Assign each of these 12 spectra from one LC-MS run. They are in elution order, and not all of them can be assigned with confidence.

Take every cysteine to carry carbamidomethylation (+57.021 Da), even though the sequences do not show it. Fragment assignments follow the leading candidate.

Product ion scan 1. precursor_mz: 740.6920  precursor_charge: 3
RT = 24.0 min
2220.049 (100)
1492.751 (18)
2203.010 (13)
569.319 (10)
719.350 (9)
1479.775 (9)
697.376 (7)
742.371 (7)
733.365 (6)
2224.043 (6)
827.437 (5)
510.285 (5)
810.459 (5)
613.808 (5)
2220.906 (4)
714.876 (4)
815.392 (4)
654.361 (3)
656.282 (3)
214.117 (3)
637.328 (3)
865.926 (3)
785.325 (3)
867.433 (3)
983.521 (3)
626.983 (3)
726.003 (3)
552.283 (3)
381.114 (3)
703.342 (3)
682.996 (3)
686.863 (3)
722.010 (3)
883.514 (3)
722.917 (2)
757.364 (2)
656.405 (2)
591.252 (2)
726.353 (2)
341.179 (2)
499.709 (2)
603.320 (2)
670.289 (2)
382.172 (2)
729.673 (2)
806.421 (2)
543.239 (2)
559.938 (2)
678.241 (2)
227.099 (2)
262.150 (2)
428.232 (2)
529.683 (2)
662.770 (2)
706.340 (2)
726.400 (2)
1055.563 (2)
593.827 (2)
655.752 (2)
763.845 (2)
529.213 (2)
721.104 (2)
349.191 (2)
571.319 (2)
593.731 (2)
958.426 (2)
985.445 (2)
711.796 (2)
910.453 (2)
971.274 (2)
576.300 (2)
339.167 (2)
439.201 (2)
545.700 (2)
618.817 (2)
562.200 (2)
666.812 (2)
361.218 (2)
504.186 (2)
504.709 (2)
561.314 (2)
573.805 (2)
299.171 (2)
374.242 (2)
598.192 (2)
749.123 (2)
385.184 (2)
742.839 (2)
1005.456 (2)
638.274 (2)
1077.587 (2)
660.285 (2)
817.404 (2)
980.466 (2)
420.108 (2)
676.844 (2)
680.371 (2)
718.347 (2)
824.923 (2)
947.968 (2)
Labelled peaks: y2 = 262.150, y6^2 = 349.191, y3 = 361.218, b11-NH3^2 = 529.213, y5-NH3 = 552.283, y5 = 569.319, y11^2 = 573.805, b6 = 591.252, b14^2 = 670.289, y6 = 697.376, precursor-CH4SO^3 = 719.350, b8 = 785.325, y7 = 810.459, y16^2 = 815.392, y17^2 = 865.926, y15 = 1492.751, precursor = 2220.049
Sequence: GGFNNTHGAAM(ox)AGHAIQHAVSR, probability 0.99
Mods: oxidation on M11
Error: +6.3 ppm
Organism: Caulobacter vibrioides
Apparently also in the isolation window: AVQQAGVAGQPADLR, charge 2, m/z 740.90; its peaks: b3 = 299.171, y5 = 571.319, b7 = 654.361, y8 = 827.437, y10 = 983.521

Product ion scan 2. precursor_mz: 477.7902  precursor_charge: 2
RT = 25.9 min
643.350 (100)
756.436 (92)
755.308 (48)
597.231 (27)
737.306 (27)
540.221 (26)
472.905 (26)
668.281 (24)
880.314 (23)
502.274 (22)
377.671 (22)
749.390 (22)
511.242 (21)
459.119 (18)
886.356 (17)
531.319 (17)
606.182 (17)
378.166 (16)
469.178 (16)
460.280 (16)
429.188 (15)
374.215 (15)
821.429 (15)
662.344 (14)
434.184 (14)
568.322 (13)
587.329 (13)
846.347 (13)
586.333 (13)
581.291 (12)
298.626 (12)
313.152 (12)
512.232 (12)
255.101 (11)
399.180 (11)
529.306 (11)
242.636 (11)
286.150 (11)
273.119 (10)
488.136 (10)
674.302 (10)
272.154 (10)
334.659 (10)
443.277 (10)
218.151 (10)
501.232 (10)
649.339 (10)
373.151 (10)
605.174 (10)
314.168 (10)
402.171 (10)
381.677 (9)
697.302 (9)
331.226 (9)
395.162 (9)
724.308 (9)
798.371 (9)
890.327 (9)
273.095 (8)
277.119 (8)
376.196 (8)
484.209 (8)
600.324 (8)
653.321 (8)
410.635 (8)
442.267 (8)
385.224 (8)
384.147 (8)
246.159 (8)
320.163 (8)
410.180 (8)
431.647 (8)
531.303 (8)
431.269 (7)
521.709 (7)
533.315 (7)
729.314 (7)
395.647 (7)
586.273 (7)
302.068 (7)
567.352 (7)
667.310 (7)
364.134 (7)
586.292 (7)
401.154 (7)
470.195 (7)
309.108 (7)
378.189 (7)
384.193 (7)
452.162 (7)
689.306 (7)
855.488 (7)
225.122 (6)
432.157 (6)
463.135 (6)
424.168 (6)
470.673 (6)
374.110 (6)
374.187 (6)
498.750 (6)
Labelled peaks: y5 = 529.306, y6-H2O = 568.322, y6 = 586.333, y7 = 643.350, y8 = 756.436, y9 = 855.488
Sequence: VVIGGSAVPR, probability 0.99
Mods: none
Error: +0.0 ppm
Organism: Caulobacter vibrioides

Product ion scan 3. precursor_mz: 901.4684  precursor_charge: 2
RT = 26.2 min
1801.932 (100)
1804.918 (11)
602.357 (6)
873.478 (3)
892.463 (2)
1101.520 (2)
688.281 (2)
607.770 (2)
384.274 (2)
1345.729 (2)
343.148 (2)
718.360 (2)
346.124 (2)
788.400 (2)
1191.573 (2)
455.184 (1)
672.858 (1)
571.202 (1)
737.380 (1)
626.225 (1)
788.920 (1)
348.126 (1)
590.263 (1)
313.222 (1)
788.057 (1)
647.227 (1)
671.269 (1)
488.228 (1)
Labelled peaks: y3-H2O = 384.274, y5 = 602.357, y12^2 = 672.858, b7 = 688.281, y13^2 = 737.380, y8 = 873.478, precursor-H2O^2 = 892.463, precursor = 1801.932
Sequence: AGVTEDDLKGVDAEVKR, probability 0.90
Mods: none
Error: +0.3 ppm
Organism: Caulobacter vibrioides

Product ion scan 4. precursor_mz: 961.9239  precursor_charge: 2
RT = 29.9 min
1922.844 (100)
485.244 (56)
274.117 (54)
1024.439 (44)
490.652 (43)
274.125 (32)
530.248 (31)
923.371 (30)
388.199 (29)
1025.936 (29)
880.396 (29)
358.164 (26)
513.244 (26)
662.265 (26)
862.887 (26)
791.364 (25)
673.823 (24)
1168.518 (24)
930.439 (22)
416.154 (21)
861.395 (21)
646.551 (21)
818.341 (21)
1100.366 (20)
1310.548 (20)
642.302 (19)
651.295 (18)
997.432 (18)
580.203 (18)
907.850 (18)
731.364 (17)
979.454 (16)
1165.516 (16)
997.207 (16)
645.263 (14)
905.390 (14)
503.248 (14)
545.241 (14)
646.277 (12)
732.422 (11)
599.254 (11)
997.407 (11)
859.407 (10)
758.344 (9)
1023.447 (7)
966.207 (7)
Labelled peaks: b3 = 274.125, b7 = 530.248, y5-H2O = 545.241, b8 = 645.263, b9 = 758.344, b12-H2O = 979.454, y9 = 997.407, y11 = 1165.516, precursor = 1922.844
Sequence: MAAAAGGDLPAAEM(ox)SAAMDR, probability 0.70; else MAAAAGGDLPAAEMSAAM(ox)DR, probability 0.20
Organism: Caulobacter vibrioides

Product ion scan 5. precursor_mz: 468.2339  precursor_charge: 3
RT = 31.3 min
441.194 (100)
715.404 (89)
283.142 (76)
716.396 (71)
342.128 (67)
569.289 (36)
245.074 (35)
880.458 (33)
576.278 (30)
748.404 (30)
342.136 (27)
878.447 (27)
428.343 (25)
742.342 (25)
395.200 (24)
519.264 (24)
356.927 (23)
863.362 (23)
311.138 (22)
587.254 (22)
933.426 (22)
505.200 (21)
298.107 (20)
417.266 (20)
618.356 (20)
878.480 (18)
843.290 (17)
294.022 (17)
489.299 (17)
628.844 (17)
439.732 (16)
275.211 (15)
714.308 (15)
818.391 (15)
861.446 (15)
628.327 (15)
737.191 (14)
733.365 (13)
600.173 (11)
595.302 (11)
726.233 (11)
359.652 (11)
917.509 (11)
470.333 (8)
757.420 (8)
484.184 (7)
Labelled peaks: y2 = 275.211, y7^2 = 439.732, y4 = 489.299, y5 = 618.356, y6 = 715.404, y7-NH3 = 861.446, y7 = 878.447
Sequence: DVYFYPEDVKK, probability 0.99
Mods: none
Error: -1.3 ppm
Organism: Caulobacter vibrioides

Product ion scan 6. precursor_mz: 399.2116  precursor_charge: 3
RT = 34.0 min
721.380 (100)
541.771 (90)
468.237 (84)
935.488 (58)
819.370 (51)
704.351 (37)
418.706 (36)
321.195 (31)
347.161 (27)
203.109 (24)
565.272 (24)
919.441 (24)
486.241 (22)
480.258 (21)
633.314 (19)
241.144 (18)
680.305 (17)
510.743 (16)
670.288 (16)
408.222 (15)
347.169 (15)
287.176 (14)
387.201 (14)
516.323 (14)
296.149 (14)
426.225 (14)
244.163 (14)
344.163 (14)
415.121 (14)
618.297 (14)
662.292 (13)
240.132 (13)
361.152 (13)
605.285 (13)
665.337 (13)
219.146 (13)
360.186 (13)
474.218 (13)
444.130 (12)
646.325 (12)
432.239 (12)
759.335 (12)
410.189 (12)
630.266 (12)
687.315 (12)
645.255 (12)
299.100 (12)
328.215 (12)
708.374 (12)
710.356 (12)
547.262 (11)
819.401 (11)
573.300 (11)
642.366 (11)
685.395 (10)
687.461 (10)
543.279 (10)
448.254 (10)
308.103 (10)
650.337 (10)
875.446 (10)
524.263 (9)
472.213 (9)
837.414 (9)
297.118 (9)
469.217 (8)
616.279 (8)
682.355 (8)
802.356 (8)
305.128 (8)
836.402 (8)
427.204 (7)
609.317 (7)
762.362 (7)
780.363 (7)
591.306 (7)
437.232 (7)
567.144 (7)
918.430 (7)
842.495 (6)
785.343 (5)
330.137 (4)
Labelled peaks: y3-NH3 = 330.137, y3 = 347.169, y7-NH3^2 = 410.189, y7^2 = 418.706, int. AFRG = 432.239, y8^2 = 468.237, y4-NH3 = 486.241, y9^2 = 541.771, y5-NH3 = 633.314, y5 = 650.337, y6-NH3 = 704.351, y6 = 721.380, y7-NH3 = 819.370, y7 = 836.402, y8-NH3 = 918.430, y8 = 935.488
Sequence: LFVDAFRGDR, probability 0.99
Mods: none
Error: -1.3 ppm
Organism: Caulobacter vibrioides

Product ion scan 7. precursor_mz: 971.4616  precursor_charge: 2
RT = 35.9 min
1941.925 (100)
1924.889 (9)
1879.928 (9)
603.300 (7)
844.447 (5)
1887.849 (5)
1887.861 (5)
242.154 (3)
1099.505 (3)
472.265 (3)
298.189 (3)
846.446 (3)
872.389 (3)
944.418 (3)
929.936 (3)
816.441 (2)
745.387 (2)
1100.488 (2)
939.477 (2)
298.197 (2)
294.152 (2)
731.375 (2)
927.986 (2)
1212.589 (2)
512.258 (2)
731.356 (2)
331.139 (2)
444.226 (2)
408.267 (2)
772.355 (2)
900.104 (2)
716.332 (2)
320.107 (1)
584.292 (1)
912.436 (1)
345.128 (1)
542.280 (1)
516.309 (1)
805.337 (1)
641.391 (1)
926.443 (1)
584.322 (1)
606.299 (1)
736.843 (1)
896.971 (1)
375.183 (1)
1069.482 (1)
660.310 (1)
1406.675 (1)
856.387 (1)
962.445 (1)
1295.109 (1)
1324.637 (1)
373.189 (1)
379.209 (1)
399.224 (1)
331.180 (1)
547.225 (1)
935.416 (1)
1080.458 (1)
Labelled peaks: b3 = 242.154, y2 = 294.152, b4 = 373.189, b5 = 472.265, b6 = 603.300, y10^2 = 606.299, b7 = 731.356, b8 = 844.447, y7 = 872.389, precursor-CH4SO^2 = 939.477, precursor-H2O^2 = 962.445, y9-H2O = 1080.458, y12-CH4SO = 1406.675, precursor = 1941.925
Sequence: ALGMVMQLPEGDRYSM(ox)K, probability 0.90
Mods: oxidation on M16
Error: -3.7 ppm
Organism: Caulobacter vibrioides

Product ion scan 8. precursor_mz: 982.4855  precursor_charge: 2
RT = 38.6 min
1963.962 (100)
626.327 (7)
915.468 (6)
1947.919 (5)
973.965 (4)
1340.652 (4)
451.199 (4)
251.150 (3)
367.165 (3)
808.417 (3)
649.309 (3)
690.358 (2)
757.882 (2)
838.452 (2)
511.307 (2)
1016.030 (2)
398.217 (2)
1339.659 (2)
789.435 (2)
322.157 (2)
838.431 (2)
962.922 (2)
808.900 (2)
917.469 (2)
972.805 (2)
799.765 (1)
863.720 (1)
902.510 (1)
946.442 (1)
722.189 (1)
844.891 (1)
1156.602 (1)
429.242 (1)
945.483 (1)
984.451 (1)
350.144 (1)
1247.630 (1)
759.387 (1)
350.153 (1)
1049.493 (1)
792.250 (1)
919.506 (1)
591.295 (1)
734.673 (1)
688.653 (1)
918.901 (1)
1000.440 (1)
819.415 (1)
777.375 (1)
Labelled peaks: b2 = 251.150, b3 = 398.217, b4 = 511.307, b5 = 626.327, b7-H2O = 819.415, y8 = 915.468, precursor-NH3^2 = 973.965, b9 = 1049.493, precursor = 1963.962
Sequence: HIFLDPNPDPAVSWAER, probability 0.90
Mods: none
Error: -1.2 ppm
Organism: Caulobacter vibrioides

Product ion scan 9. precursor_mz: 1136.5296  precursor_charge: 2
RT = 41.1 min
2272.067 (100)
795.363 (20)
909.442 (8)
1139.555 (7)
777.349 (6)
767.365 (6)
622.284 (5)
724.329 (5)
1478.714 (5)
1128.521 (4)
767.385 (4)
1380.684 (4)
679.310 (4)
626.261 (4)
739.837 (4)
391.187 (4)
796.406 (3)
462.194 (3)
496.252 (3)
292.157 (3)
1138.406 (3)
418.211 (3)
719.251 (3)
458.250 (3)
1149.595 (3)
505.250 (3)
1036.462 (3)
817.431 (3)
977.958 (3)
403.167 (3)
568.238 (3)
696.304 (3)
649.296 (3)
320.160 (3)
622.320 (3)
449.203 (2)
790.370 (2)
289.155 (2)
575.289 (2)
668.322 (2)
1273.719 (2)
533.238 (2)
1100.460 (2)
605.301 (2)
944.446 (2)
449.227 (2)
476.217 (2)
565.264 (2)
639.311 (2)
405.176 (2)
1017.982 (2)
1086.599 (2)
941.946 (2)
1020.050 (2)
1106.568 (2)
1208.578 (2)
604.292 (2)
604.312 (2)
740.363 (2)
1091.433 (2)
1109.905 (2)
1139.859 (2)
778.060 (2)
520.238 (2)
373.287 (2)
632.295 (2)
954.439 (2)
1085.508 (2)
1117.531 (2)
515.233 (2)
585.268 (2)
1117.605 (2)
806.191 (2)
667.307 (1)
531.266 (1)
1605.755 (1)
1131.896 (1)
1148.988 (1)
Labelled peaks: b3 = 320.160, y4 = 418.211, b5 = 520.238, y6 = 604.312, a6 = 639.311, b6-H2O = 649.296, b6 = 667.307, b7 = 724.329, b8-H2O = 777.349, b8 = 795.363, y9 = 909.442, y21-NH3^2 = 1017.982, y12 = 1208.578, y17 = 1605.755
Sequence: GYVAEFGAPGDDALYAAVSEGGR, probability 0.90
Mods: none
Error: +0.1 ppm
Organism: Caulobacter vibrioides

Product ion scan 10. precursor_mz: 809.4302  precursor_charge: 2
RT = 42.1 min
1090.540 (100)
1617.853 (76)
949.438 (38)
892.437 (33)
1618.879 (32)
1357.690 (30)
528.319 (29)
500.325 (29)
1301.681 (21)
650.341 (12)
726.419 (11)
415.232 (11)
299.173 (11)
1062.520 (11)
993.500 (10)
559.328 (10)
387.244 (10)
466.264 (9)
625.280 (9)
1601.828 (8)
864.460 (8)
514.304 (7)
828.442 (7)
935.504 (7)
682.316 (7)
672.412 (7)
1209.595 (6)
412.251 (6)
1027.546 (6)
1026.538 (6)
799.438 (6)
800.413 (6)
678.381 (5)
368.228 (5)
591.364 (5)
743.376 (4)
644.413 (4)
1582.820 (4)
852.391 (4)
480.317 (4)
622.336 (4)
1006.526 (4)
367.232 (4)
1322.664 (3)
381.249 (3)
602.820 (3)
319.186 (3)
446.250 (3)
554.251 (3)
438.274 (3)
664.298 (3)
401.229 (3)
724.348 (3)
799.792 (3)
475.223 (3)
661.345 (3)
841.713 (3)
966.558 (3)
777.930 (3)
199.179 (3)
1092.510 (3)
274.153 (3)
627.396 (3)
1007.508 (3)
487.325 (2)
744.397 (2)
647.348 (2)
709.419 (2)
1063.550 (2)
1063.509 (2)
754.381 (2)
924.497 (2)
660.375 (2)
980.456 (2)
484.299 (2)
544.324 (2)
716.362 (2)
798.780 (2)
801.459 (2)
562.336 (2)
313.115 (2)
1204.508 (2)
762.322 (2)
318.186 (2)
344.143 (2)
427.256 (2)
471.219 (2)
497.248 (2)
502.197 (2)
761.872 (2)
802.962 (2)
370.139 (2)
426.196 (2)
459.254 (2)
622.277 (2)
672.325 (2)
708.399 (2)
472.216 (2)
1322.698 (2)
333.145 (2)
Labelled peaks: b3 = 318.186, b4 = 415.232, int. PTPAV = 466.264, y9^2 = 497.248, a5 = 500.325, b5 = 528.319, y5 = 625.280, y6 = 724.348, b7 = 726.419, y8-CH4SO = 828.442, y8 = 892.437, y10-CH4SO = 1026.538, y10-CH4SO isotope = 1027.546, y10 = 1090.540, y13 = 1357.690, precursor = 1617.853
Sequence: LFGPLPTPAVAMM(ox)TR, probability 0.50; else LFGPLPTPAVAM(ox)MTR, probability 0.45
Organism: Caulobacter vibrioides

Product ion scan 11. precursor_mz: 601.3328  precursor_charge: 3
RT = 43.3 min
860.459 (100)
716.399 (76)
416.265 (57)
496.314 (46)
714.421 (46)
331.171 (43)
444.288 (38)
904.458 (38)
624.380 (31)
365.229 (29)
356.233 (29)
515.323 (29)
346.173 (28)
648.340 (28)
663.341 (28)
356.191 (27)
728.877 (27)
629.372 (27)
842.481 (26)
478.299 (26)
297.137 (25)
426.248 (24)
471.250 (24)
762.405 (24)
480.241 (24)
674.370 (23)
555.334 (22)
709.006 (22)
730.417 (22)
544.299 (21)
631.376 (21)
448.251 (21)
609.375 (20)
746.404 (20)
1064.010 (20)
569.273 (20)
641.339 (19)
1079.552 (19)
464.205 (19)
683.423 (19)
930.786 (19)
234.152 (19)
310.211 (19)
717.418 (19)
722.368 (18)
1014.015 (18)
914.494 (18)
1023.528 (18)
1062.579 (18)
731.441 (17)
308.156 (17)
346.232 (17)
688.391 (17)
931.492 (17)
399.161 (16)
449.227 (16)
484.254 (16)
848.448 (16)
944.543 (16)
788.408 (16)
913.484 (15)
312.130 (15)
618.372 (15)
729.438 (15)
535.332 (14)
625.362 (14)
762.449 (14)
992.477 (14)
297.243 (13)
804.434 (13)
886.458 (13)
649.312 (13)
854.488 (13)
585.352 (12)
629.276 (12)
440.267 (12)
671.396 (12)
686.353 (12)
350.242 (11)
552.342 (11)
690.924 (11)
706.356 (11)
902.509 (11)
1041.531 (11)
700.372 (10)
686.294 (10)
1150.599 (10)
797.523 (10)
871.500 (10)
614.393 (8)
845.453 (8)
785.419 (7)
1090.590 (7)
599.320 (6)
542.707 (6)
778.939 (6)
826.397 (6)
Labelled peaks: b3-H2O = 308.156, y4 = 416.265, y5 = 515.323, b5 = 552.342, y6 = 629.372, y7 = 716.399, y16-NH3^2 = 778.939, y8-H2O = 785.419, y9 = 860.459, b8 = 871.500, y10-H2O = 913.484, y10-H2O isotope = 914.494, y10 = 931.492
Sequence: EVPLITAFAGSSNVAAVR, probability 0.90
Mods: none
Error: +1.8 ppm
Organism: Caulobacter vibrioides

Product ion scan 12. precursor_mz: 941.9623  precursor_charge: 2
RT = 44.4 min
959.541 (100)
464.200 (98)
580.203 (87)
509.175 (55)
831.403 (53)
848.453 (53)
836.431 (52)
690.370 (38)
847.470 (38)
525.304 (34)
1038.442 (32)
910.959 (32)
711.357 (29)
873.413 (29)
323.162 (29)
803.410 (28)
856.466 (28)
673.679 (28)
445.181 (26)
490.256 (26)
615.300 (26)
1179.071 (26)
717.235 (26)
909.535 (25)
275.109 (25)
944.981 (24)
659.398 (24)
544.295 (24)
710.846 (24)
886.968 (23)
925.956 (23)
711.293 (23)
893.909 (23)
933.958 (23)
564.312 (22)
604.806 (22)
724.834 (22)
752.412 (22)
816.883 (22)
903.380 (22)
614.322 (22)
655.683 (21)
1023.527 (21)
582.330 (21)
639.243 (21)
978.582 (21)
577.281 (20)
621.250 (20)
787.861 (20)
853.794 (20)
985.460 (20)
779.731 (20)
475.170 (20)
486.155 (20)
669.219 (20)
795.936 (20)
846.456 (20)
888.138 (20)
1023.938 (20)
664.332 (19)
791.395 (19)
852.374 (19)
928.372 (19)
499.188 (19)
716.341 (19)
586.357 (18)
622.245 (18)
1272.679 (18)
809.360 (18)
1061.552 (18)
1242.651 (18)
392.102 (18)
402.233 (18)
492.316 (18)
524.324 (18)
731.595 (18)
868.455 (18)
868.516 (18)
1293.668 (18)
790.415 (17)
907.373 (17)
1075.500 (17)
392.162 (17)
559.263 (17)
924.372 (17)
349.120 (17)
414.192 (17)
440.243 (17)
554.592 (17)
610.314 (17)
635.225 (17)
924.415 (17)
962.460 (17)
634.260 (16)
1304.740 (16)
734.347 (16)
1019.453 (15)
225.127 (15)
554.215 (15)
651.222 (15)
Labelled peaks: y4 = 464.200, b4 = 509.175, y5-H2O = 559.263, y5 = 577.281, b5 = 580.203, y6 = 690.370, y8 = 846.456, b9 = 924.372, y9 = 959.541, b10-H2O = 1019.453
Sequence: DVM(ox)M(ox)ASTGVIGVILDDSK, probability 0.90
Mods: oxidation on M3 and oxidation on M4
Error: +2.0 ppm
Organism: Caulobacter vibrioides

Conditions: The sample was prepared from Caulobacter vibrioides NA1000. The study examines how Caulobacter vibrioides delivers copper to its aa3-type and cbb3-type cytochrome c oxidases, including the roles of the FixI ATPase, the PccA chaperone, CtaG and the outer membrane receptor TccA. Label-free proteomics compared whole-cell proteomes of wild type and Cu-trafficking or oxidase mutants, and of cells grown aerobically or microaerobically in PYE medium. Sample conditions: strain: NA1000; material: whole cells. The protein sample was treated with trypsin for digestion. The instrument used was timsTOF Pro.